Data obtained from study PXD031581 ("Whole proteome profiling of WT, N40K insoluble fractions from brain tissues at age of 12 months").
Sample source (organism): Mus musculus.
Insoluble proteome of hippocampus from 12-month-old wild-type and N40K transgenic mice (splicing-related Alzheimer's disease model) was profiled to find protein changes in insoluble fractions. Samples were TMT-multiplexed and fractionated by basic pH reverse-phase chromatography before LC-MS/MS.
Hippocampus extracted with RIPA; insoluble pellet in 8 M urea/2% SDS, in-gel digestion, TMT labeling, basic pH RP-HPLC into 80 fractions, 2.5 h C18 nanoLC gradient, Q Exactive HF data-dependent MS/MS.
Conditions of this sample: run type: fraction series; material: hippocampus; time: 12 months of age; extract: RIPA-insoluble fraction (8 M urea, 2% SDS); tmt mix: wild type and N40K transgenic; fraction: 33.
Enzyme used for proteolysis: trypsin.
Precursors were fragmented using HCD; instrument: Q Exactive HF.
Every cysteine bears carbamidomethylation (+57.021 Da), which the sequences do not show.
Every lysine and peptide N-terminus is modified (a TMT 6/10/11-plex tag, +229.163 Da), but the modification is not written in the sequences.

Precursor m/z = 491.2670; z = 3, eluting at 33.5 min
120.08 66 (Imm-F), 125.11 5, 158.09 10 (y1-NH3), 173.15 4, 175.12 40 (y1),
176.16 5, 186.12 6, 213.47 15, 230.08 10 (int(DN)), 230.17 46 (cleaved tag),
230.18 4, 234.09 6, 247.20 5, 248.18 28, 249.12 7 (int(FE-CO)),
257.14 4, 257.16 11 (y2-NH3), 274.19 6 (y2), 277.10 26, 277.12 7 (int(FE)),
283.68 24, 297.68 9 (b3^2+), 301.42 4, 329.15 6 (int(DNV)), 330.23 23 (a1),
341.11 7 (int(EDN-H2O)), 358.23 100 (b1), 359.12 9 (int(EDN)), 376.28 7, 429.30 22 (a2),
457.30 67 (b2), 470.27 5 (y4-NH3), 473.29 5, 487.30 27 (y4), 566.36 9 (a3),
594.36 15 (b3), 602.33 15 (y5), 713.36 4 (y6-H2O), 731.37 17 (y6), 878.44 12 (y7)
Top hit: QVHFEDNVVR 99%
Elemental formula: C62[13C]4H103N18[15N]O19 | Calculated monoisotopic mass: 1470.7782 Da | Mass error: +0.6 ppm | Share of listed intensity explained: 79% | From protein: Transmembrane protein 72 (Tmem72, Q8C3K5) | Position in protein: 221-230 | Species: Mus musculus